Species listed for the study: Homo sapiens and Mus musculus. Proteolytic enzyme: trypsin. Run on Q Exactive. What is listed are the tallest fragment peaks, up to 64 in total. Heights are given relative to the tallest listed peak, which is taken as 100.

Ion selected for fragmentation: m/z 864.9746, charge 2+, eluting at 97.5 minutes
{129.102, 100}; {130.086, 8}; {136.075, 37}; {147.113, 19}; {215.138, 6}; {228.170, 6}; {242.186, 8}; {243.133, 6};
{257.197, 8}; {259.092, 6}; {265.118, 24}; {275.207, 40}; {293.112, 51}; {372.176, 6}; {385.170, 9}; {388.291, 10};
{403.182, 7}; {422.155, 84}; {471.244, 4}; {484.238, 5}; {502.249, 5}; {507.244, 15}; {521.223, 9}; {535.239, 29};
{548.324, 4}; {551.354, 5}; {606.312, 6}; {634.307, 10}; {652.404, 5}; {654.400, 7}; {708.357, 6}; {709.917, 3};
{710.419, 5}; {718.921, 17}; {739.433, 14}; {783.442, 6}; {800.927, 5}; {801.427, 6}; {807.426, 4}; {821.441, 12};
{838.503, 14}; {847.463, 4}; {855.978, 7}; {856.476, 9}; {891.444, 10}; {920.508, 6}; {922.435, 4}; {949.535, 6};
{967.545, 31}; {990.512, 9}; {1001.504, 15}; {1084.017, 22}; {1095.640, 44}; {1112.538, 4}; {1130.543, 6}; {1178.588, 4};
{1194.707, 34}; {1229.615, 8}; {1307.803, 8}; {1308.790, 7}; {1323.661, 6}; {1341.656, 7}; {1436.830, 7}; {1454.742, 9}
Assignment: YEEIVKEVSTYIKK [0.99]
Calculated mass: 1727.9346 Da
Cleavages seen: 13 of 13
Precursor neutral mass: 1727.935 Da
Peaks accounted for:
m/z 147.113: y1
m/z 275.207: y2
m/z 388.291: y3
m/z 551.354: y4
m/z 652.404: y5
m/z 739.433: y6
m/z 838.503: y7
m/z 967.545: y8
m/z 1095.640: y9
m/z 548.324: y9^2
m/z 1194.707: y10
m/z 654.400: y11^2
m/z 1436.830: y12
m/z 718.921: y12^2
m/z 783.442: y13^2
m/z 293.112: b2
m/z 422.155: b3
m/z 535.239: b4
m/z 634.307: b5
m/z 891.444: b7
m/z 990.512: b8
m/z 1178.588: b10
m/z 1341.656: b11
m/z 1454.742: b12
m/z 129.102: y1-H2O
m/z 130.086: y1-NH3
m/z 257.197: y2-H2O
m/z 949.535: y8-H2O
m/z 709.917: y12-H2O^2
m/z 265.118: a2
m/z 507.244: a4
m/z 606.312: a5
m/z 215.138: internal-EI-CO
m/z 228.170: internal-VK
m/z 242.186: internal-IK
m/z 243.133: internal-EI
m/z 259.092: internal-EE
m/z 372.176: internal-EEI
m/z 471.244: internal-EEIV
m/z 136.075: imm(Y)
m/z 710.419: y12-H2O^2 iso1